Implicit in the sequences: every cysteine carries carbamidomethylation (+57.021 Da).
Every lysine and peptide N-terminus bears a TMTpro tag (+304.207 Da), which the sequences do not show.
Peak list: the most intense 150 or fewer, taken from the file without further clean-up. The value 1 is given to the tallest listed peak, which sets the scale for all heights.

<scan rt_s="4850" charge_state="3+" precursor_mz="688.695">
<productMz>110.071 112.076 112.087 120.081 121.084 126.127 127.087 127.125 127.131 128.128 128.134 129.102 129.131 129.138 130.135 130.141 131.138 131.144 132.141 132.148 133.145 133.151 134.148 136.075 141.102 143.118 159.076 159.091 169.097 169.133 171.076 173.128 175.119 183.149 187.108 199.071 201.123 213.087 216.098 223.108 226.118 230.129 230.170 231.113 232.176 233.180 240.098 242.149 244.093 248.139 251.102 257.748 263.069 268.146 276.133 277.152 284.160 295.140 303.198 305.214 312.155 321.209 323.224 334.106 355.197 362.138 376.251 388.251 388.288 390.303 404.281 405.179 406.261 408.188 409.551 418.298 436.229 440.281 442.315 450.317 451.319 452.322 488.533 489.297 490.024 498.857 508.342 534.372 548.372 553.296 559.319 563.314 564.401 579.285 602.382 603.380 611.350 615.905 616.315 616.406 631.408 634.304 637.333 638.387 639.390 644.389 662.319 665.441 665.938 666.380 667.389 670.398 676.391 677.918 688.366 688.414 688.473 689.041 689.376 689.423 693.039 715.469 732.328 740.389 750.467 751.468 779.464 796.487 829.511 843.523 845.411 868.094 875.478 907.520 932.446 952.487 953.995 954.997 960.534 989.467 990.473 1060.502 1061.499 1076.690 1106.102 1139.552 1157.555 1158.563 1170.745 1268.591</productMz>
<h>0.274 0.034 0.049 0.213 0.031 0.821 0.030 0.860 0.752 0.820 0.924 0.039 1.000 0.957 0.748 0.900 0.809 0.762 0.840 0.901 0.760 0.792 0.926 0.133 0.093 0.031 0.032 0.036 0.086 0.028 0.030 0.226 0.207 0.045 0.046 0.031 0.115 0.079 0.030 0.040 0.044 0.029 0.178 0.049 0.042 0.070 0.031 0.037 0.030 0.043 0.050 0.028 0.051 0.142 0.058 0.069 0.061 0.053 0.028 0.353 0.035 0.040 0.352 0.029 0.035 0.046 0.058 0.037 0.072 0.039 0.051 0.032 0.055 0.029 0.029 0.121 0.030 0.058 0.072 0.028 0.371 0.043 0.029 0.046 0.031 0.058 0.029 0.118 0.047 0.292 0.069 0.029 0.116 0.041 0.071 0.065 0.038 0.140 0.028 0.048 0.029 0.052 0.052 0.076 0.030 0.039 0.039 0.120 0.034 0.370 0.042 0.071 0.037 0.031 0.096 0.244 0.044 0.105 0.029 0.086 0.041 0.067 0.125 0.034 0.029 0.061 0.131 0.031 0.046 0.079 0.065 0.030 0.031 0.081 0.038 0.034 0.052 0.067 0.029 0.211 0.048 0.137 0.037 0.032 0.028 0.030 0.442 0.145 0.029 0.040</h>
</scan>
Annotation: 175.119 -> y1, 732.328 -> y6, 845.411 -> y7, 932.446 -> y8, 989.467 -> y9, 1060.502 -> y10, 1157.555 -> y11, 579.285 -> y11^2+, 406.261 -> b1, 553.296 -> b2, 666.380 -> b3, 779.464 -> b4, 907.520 -> b5, 408.188 -> y3-NH3, 1139.552 -> y11-H2O, 1268.591 -> y12-NH3, 634.304 -> y12-H2O^2+, 489.297 -> b2-CH4SO, 602.382 -> b3-CH4SO, 715.469 -> b4-CH4SO, 843.523 -> b5-CH4SO, 638.387 -> a3, 751.468 -> a4, 216.098 -> int AGS, 226.118 -> int PAG, 112.087 -> imm. R-NH3, 136.075 -> imm. Y, 305.214 -> cleaved tag, 126.127 -> reporter, 127.125 -> reporter, 127.131 -> reporter, 128.128 -> reporter, 128.134 -> reporter, 129.131 -> reporter, 129.138 -> reporter, 130.135 -> reporter, 130.141 -> reporter, 131.138 -> reporter, 131.144 -> reporter, 132.141 -> reporter, 132.148 -> reporter, 133.145 -> reporter, 133.151 -> reporter, 134.148 -> reporter, 639.390 -> a3 M+1, 667.389 -> b3 M+1, 990.473 -> y9 M+1, 1061.499 -> y10 M+1, 1158.563 -> y11 M+1
Proposed sequence: TM[+15.9949]LLQPAGSLGSYSYR
Probability correct: 99%
Modified residues: oxidation on M2; Theoretical neutral mass: 2063.0682 Da; Matched intensity: 72%; Cleavages seen: 11 of 15; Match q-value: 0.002; Protein match: Prostaglandin-H2 D-isomerase (PTGDS, P41222); Species: Homo sapiens; Residues the ladder does not order: G11-Y15

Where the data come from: This one is from Homo sapiens. Enzymatic digestion was performed using trypsin. Fragmentation: HCD; instrument: Orbitrap Exploris 480.